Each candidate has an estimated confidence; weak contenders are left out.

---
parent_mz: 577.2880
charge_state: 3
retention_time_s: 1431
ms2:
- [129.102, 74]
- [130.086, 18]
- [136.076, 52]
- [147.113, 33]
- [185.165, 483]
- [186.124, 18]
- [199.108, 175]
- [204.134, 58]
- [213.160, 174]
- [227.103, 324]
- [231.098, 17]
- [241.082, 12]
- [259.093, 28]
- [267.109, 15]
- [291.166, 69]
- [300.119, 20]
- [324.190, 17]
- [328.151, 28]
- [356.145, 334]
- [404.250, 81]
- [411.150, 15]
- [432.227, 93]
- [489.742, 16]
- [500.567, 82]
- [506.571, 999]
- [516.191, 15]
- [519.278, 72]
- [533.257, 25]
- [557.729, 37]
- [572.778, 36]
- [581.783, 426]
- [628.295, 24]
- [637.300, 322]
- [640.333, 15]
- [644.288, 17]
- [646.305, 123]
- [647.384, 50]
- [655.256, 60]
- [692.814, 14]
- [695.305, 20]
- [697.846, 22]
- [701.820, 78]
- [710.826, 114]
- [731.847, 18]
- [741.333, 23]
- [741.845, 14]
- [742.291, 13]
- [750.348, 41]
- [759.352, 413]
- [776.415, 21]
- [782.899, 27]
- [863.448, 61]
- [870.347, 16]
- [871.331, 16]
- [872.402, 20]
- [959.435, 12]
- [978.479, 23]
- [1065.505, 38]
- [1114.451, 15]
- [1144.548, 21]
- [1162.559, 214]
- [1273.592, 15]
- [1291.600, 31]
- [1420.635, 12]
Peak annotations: y1-H2O at 129.102, y1-NH3 at 130.086, y1 at 147.113, a2 at 185.165, y2-H2O at 186.124, PE-CO internal at 199.108, y2 at 204.134, b2 at 213.160, PE internal at 227.103, EE-CO internal at 231.098, EE-H2O internal at 241.082, EE internal at 259.093, y3 at 291.166, PSD internal at 300.119, y6^2+ at 324.190, PEE internal at 356.145, y4 at 404.250, y8^2+ at 432.227, y9^2+ at 489.742, y14^3+ at 506.571, PSDSE internal at 516.191, y5 at 519.278, y10^2+ at 533.257, y11-H2O^2+ at 572.778, y11^2+ at 581.783, y12-H2O^2+ at 637.300, PSDSEK internal at 644.288, y12^2+ at 646.305, PEEPSD internal at 655.256, y13-H2O^2+ at 701.820, y13^2+ at 710.826, y14-H2O^2+ at 750.348, y14^2+ at 759.352, y7 at 776.415, y8 at 863.448, y9 at 978.479, y10 at 1065.505, y11-H2O at 1144.548, y11 at 1162.559, y12-H2O at 1273.592, y12 at 1291.600, y13 at 1420.635
Best match: IVPEEPSDSEKDLSGK (99%)
PTMs: none
Chemical formula: C73H120N18O30
Calculated mass: 1728.8418 Da
Mass error: +0.2 ppm
Bond coverage: 14 of 15
Order not shown by the fragments: I1-V2

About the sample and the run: Recorded for this sample: run type: standard. Spectra were acquired by HCD fragmentation. Source: synthetic peptides.